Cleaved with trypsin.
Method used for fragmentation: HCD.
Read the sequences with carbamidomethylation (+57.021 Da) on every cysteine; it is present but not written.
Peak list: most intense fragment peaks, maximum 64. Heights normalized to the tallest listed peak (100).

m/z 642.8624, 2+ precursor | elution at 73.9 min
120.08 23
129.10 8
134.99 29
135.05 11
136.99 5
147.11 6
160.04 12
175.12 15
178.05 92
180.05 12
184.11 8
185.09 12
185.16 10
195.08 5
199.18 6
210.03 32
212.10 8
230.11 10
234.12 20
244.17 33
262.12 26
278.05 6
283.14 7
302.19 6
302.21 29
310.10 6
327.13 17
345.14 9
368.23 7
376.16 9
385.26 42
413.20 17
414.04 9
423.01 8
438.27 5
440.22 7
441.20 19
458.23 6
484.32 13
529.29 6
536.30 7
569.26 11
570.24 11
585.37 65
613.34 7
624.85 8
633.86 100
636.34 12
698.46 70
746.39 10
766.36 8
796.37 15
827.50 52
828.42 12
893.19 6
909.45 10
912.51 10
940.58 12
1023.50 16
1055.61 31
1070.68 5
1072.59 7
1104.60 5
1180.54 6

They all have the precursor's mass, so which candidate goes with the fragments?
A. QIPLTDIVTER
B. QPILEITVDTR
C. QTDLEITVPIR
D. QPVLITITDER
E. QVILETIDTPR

Candidate C: QTDLEITVPIR. Ion types: b and y; matched: 1 for A, 1 for B, 11 for C, 2 for D and 3 for E.

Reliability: 99%
Ion assignments:
  175.12 y1
  385.26 y3
  484.32 y4
  585.37 y5
  698.46 y6
  827.50 y7
  940.58 y8
  1055.61 y9
  230.11 b2
  345.14 b3
  458.23 b4
  368.23 y3-NH3
  212.10 b2-H2O
  327.13 b3-H2O
  440.22 b4-H2O
  441.20 b4-NH3
  569.26 b5-H2O
  570.24 b5-NH3
  633.86 parent-H2O^2+